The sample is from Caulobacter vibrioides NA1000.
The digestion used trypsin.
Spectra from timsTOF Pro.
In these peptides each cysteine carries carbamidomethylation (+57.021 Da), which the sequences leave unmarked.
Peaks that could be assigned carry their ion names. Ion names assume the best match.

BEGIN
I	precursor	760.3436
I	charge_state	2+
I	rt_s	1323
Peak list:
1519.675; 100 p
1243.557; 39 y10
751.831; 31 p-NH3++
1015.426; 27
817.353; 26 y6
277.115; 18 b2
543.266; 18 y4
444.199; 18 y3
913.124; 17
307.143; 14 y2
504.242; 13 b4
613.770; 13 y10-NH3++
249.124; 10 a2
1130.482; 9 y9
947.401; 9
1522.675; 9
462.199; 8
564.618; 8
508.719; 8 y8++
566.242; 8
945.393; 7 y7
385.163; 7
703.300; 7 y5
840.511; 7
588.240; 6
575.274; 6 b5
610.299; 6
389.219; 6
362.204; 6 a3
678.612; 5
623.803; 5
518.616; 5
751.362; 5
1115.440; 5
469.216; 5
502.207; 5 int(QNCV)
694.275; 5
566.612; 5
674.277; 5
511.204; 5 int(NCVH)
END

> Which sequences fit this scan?
FQ(+0.98)INAQNCVHCK
Conf.: 95%

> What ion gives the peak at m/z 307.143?
The peak at m/z 307.143 is assigned to y2, which represents the last 2 residues (CK), charge 1+.

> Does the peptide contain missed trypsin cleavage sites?
No, none.

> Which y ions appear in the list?
y2, y3, y4, y5, y6, y7, y8, y9 and y10.

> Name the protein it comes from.
Electron transfer flavoprotein-ubiquinone oxidoreductase (fzeA, A0A0H3C7Z9), residues 520 to 531.